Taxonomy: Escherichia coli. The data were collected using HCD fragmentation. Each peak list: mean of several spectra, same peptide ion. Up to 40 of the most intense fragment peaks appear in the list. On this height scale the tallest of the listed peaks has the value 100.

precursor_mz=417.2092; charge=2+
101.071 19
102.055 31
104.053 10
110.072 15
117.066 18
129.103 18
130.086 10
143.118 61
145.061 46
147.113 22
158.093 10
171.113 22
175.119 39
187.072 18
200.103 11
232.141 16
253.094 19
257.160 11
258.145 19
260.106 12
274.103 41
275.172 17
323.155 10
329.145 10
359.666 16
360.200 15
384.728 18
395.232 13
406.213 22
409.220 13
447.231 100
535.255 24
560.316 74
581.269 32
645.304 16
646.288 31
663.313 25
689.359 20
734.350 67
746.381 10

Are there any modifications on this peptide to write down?
No modification to report.

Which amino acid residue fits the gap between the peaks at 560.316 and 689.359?
They sit 129.043 apart, and that matches glutamate (E) (residue mass 129.043).

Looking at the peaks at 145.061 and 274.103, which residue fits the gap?
Here the gap is 129.042, a match for glutamate (E) with its residue mass of 129.043.

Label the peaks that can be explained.
immonium Q (101.07) | immonium E (102.06) | a2 (117.07) | b2 (145.06) | y1-NH3 (158.09) | y1 (175.12) | y2 (232.14) | b3 (274.10) | y3 (360.20) | y4 (447.23) | y5 (560.32) | y6 (689.36) | y7 (746.38)

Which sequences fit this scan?
* SGELSQGR	99%